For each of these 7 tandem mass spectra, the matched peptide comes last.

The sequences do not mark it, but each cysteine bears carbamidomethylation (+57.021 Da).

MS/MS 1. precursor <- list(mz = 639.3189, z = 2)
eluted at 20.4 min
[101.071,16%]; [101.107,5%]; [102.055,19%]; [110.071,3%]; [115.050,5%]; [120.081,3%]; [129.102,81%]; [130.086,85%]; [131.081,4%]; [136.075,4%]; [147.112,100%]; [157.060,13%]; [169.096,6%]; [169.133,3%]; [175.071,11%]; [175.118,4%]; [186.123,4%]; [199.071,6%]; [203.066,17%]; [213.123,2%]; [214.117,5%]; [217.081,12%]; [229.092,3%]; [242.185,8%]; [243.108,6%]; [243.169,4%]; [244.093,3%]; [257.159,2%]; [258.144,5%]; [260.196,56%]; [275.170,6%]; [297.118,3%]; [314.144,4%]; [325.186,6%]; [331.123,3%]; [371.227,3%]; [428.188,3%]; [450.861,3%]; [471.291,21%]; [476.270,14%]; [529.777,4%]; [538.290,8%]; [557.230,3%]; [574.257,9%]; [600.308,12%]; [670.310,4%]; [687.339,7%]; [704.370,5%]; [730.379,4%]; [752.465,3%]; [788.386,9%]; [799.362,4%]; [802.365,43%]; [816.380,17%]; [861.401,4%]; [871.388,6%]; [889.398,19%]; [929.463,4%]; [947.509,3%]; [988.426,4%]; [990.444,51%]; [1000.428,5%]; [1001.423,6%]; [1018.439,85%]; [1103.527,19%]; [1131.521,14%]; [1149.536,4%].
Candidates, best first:
1. SDQSRLDSELK | 0.99
Modified residues: none; Monoisotopic mass: 1276.6259 Da; Precursor error: -2.1 ppm; Cleavages seen: 8 of 10; Protein: Keratin, type II cytoskeletal 1 (KRT1, P04264)
Peak labels: 147.11 (y1); 1018.44 (b9); 130.09 (y1-NH3); 129.10 (y1-H2O); 260.20 (y2); 990.44 (a9); 802.37 (b7); 889.40 (b8); 1103.53 (a10); 102.06 (Imm-E); 203.07 (b2); 101.07 (Imm-Q); 1131.52 (b10); 476.27 (y4); 217.08 (int(SE)); 175.07 (a2); 574.26 (b5); 538.29 (y9++); 242.19 (y2-H2O); 687.34 (b6); 871.39 (b8-H2O); 1001.42 (b9-H2O isotope); 199.07 (int(SE-H2O)); 1000.43 (b9-H2O); 101.11 (Imm-K); 529.78 (y9-NH3++); 861.40 (a8); 243.17 (y2-NH3); 670.31 (b6-NH3); 557.23 (b5-NH3); 371.23 (y3-H2O); 947.51 (y8); 331.12 (b3); 244.09 (int(DQ))

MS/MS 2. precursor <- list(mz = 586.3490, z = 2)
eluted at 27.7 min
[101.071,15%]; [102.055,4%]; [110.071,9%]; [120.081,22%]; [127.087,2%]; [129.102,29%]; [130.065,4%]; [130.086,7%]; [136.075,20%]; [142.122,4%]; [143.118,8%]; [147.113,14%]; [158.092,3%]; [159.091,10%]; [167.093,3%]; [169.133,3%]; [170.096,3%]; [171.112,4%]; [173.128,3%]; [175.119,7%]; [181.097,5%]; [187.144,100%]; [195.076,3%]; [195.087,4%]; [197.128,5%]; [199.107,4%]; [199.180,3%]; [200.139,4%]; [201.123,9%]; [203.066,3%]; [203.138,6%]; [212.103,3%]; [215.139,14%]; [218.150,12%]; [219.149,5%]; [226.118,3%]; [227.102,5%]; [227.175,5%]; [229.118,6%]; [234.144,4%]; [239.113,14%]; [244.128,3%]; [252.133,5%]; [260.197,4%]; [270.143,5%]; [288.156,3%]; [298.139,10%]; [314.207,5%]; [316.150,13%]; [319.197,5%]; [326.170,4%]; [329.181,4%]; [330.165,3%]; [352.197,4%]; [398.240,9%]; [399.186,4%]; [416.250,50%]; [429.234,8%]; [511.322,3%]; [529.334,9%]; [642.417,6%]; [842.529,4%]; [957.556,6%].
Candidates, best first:
1. TLDSLLLPTAK | 0.99
Modified residues: none; Monoisotopic mass: 1170.6860 Da; Precursor error: -2.2 ppm; Cleavages seen: 8 of 10; Protein: IQ motif containing GTPase activating protein 2 (IQGAP2, F6V6L8)
Peak labels: 187.14 (a2); 416.25 (y4); 129.10 (y1-H2O); 215.14 (b2); 147.11 (y1); 316.15 (int(LDS)); 218.15 (y2); 298.14 (int(LDS-H2O)); 201.12 (y2-NH3); 529.33 (y5); 398.24 (y4-H2O); 429.23 (int(LDSL)); 130.09 (y1-NH3); 642.42 (y6); 229.12 (int(LD)); 957.56 (y9); 252.13 (int(PTA-H2O)); 270.14 (int(PTA)); 319.20 (y3); 197.13 (b2-H2O); 181.10 (int(PT-H2O)); 227.18 (int(LL)); 314.21 (int(SLL)); 199.11 (int(PT)); 842.53 (y8); 171.11 (int(PT-CO)); 399.19 (b4-H2O); 200.14 (y2-H2O); 330.17 (b3); 203.07 (int(DS)); 199.18 (int(LL-CO)); 511.32 (y5-H2O)

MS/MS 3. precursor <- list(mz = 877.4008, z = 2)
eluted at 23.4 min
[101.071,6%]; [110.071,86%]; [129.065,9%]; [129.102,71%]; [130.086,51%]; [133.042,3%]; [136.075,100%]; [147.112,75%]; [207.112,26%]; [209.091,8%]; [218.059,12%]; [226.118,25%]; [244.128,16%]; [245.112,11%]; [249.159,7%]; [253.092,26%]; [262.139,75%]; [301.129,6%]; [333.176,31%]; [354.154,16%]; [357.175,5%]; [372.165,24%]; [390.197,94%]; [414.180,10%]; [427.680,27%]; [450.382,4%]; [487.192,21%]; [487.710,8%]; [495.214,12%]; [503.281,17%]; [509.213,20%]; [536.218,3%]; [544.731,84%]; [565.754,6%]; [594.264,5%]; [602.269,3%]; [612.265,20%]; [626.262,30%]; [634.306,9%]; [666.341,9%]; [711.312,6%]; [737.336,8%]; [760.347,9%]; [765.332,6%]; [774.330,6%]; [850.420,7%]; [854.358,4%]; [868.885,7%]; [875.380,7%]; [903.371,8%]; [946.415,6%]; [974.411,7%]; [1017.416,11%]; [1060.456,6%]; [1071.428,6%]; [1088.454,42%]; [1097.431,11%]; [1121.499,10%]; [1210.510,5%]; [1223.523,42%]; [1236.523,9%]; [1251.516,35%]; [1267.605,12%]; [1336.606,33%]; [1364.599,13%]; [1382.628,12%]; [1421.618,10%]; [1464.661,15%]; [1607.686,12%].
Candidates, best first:
1. AYHDMREANYIGADK | 0.99
Modified residues: none; Monoisotopic mass: 1752.7890 Da; Precursor error: -1.1 ppm; Cleavages seen: 12 of 14
Peak labels: 136.08 (Imm-Y); 390.20 (y4); 110.07 (Imm-H); 544.73 (b9++); 262.14 (y2); 147.11 (y1); 129.10 (y1-H2O); 130.09 (y1-NH3); 1088.45 (b9); 1223.52 (a10); 1251.52 (b10); 1336.61 (a11); 333.18 (y3); 626.26 (b10++); 207.11 (a2); 253.09 (int(HD)); 372.17 (b3); 487.19 (b4); 503.28 (y5); 244.13 (y2-H2O); 354.15 (b3-H2O); 1364.60 (b11); 1382.63 (y12); 1607.69 (b14); 1267.61 (y11); 245.11 (y2-NH3); 1421.62 (b12); 666.34 (y6); 760.35 (y13++); 129.07 (int(GA)); 634.31 (y11++); 487.71 (b8++); 903.37 (b7); 868.89 (parent-NH3++); 974.41 (b8); 875.38 (a7); 1060.46 (a9); 101.07 (int(GA-CO)); 1071.43 (b9-NH3); 774.33 (b6); 301.13 (int(YH)); 711.31 (b12++); 946.42 (a8); 357.18 (int(IGAD)); 536.22 (b9-NH3++)

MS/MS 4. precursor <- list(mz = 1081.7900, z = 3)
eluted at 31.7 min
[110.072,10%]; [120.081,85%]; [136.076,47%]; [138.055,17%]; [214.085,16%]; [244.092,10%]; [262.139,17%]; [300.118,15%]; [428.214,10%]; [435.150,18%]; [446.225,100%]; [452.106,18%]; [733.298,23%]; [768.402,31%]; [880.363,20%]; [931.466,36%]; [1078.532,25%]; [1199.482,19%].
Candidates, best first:
1. YRLTYAYFM[Oxidation]GGEAGDAFDGFDFGDDPSDK | 0.90
Modified residues: oxidation on M9; Monoisotopic mass: 3242.3451 Da; Precursor error: +0.9 ppm; Cleavages seen: 8 of 28; Protein: Fibrinogen gamma chain (FGG, F6W2Y1)
Peak labels: 446.23 (y4); 120.08 (Imm-F); 136.08 (Imm-Y); 931.47 (b7); 768.40 (b6); 1078.53 (b8); 733.30 (y7); 880.36 (y8); 1199.48 (y11); 435.15 (int(DGFD)); 262.14 (y2); 300.12 (int(DPS)); 428.21 (y4-H2O); 244.09 (int(GGE))

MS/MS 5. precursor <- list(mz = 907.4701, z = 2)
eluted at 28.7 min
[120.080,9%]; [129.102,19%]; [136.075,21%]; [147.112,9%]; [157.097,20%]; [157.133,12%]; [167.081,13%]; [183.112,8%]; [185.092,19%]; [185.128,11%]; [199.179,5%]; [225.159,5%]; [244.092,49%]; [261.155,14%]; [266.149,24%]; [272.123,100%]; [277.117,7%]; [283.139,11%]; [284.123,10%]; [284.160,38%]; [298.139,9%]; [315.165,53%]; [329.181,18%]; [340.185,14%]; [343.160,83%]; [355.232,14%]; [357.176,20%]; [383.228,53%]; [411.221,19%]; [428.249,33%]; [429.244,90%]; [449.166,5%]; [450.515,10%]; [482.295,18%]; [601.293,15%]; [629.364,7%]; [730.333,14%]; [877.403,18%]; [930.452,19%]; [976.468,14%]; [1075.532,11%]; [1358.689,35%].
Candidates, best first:
1. VGDAIPSVVVFEGDPANK | 0.99
Modified residues: none; Monoisotopic mass: 1812.9258 Da; Precursor error: -0.1 ppm; Cleavages seen: 12 of 17
Peak labels: 272.12 (b3); 429.24 (y4); 343.16 (b4); 315.17 (y3-NH3); 383.23 (int(PSVV)); 244.09 (int(GDA)); 284.16 (int(PSV)); 1358.69 (y13); 266.15 (int(PSV-H2O)); 157.10 (b2); 357.18 (int(GDAI)); 129.10 (a2); 185.09 (int(PS)); 482.30 (int(PSVVV)); 877.40 (y8); 601.29 (y6); 261.16 (y2); 976.47 (y9); 730.33 (y7); 167.08 (int(PS-H2O)); 157.13 (int(AI-CO)); 1075.53 (y10); 283.14 (int(PAN)); 185.13 (int(AI)); 284.12 (int(DPA)); 120.08 (Imm-F); 147.11 (y1); 277.12 (int(FE)); 629.36 (int(PSVVVF)); 449.17 (int(FEGD))

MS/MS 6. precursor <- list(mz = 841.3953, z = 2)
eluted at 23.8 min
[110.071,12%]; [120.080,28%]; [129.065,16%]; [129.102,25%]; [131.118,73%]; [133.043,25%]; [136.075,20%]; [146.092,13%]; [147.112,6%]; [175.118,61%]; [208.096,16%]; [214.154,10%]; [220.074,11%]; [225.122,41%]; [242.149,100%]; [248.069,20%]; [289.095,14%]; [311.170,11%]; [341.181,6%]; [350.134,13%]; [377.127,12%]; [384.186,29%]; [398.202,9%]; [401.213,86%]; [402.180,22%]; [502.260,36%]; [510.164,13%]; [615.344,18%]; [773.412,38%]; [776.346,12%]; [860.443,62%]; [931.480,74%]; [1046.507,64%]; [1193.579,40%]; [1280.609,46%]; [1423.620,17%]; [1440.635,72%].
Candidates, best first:
1. IQCSFDASGTLTPER | 0.99
Modified residues: only the fixed ones; Monoisotopic mass: 1680.7777 Da; Precursor error: -1.0 ppm; Cleavages seen: 11 of 14; Protein: Olfactomedin like 3 (OLFML3, A0A5F5PWX1)
Peak labels: 242.15 (b2); 401.21 (y3); 931.48 (y9); 1440.64 (y13); 1046.51 (y10); 860.44 (y8); 175.12 (y1); 1280.61 (y12); 225.12 (b2-NH3); 1193.58 (y11); 773.41 (y7); 502.26 (y4); 384.19 (y3-NH3); 120.08 (Imm-F); 133.04 (Imm-C(cam)); 402.18 (b3); 248.07 (int(CS)); 615.34 (y5); 1423.62 (y13-NH3); 289.10 (int(QC)); 350.13 (int(SFD)); 510.16 (int(CSFD)); 220.07 (int(CS-CO)); 214.15 (a2)

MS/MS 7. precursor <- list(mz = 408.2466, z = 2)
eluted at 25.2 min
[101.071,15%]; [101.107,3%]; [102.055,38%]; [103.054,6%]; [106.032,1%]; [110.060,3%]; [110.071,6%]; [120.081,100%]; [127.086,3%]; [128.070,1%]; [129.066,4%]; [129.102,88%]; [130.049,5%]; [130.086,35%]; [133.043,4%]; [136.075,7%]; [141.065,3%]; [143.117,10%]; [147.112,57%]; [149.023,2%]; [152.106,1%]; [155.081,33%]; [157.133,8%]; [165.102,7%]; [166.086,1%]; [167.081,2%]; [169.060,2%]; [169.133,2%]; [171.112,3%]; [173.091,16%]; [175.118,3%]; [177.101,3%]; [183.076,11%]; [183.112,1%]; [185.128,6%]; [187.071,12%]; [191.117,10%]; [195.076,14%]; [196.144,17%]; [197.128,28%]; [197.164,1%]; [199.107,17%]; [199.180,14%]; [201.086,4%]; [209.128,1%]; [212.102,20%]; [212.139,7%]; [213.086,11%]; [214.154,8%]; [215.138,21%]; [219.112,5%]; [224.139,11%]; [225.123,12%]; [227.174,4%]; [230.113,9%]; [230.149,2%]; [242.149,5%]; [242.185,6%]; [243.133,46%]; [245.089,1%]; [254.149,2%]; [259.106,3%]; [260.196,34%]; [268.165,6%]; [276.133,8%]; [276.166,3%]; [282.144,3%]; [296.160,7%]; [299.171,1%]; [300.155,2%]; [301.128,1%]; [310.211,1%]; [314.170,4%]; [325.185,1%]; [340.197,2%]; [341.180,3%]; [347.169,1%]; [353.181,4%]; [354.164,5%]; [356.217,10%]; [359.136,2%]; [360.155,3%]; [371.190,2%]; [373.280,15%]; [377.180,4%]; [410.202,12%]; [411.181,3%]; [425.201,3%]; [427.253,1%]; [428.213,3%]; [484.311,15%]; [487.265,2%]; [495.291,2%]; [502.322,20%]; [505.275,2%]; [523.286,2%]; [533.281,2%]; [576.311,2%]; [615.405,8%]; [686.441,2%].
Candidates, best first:
1. EALELLK | 0.95
Modified residues: none; Monoisotopic mass: 814.4800 Da; Precursor error: -1.7 ppm; Cleavages seen: 6 of 6
Peak labels: 129.10 (y1-H2O); 147.11 (y1); 102.06 (a1); 130.09 (y1-NH3); 260.20 (y2); 502.32 (y4); 173.09 (a2); 373.28 (y3); 484.31 (y4-H2O); 183.08 (b2-H2O); 356.22 (int(LEL)); 615.41 (y5); 296.16 (b3-H2O); 242.19 (y2-H2O); 314.17 (b3); 201.09 (b2); 425.20 (b4-H2O); 101.11 (Imm-K); 686.44 (y6); 427.25 (int(ALEL))

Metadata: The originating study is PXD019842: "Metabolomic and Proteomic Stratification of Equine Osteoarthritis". The sample analysed here came from Equus caballus. Synovial fluid treated with hyaluronidase and filtered; native or ProteoMiner-depleted; trypsin (plus Lys-C for depleted) digestion; nanoLC Q Exactive, 60, 90 or 120 min gradients. Digestion protease: trypsin. The spectra were recorded on Q Exactive.